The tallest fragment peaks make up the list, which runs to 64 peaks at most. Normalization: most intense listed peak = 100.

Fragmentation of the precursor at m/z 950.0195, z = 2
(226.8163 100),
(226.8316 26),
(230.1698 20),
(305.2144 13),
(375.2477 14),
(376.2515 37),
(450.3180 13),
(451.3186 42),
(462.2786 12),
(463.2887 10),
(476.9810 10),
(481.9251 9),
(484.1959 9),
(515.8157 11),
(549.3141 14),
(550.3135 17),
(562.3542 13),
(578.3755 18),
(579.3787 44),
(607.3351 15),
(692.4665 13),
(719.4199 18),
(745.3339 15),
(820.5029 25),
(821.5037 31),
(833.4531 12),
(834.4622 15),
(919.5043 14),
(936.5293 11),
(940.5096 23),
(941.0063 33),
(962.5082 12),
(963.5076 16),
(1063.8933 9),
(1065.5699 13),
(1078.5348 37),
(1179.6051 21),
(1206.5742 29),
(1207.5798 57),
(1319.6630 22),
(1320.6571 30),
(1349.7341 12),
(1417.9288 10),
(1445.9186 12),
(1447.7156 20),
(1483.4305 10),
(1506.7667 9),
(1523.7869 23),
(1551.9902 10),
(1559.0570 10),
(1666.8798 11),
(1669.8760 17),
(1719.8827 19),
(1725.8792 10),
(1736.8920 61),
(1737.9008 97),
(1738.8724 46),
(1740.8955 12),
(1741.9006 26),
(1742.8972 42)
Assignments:
ion	m/z
y1 +K(+304.21)	451.3186
y2 +Q	579.3787
y3 +I	692.4665
y4 +E	821.5037
y5 +D	936.5293
y6 +E	1065.5699
y7 +N	1179.6051
y9 +GL	1349.7341
y11 +SS	1523.7869
b1 +(+304.21)-A	376.2515
b2 +S	463.2887
b3 +S	550.3135
b4 +G	607.3351
b6 +LN	834.4622
b7 +E	963.5076
b8 +D	1078.5348
b9 +E	1207.5798
b10 +I	1320.6571
y2-NH3	562.3542
y5-NH3	919.5043
y11-NH3	1506.7667
p-H2O^2+	941.0063
whole tag	305.2144
Plausible peptides: {"(+304.21)-ASSGLNEDEIQK(+304.21)": 0.99}
Chemical formula: C68[13C]14H137N17[15N]4O29 | Explained intensity: 39%

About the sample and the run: Digestion protease: trypsin. Acquisition instrument: Orbitrap Fusion Lumos.